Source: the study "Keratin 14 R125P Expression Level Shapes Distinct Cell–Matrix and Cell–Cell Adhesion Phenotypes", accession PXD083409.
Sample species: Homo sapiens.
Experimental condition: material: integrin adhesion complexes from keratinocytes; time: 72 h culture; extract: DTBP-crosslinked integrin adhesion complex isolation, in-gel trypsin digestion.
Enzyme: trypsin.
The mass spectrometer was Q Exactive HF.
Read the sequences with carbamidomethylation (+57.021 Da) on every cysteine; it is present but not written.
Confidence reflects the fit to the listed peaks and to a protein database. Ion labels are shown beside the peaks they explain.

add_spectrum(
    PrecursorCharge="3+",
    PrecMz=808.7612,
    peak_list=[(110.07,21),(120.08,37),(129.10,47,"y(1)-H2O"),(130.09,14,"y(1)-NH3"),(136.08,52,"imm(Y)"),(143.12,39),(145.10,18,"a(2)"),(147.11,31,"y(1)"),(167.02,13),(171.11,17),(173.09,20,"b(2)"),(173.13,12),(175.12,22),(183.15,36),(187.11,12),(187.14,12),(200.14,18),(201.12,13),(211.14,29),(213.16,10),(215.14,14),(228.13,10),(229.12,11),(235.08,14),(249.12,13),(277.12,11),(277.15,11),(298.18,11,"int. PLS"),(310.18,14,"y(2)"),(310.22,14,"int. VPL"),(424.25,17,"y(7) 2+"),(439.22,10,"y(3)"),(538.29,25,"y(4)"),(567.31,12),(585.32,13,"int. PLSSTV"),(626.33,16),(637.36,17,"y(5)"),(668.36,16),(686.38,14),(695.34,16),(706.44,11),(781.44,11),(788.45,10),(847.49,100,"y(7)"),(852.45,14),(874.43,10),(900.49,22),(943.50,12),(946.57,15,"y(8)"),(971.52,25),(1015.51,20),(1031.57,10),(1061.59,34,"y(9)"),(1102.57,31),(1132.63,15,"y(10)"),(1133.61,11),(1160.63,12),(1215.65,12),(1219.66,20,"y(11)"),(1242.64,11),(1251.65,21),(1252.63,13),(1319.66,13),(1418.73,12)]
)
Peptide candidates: {"ATPLSSTVTLSM(+15.99)SADVPLVVEYK": "very high, 99%"}
Mods: oxidation on M12
Elemental formula: C107H178N24O37S
Matched intensity: 40%
Bonds covered: 11 of 22
Protein: Proliferating cell nuclear antigen (PCNA, P12004)
Position in protein: 218-240
Taxon: Homo sapiens
Order not shown by the fragments: A1-T2, P3-M12, P17-L18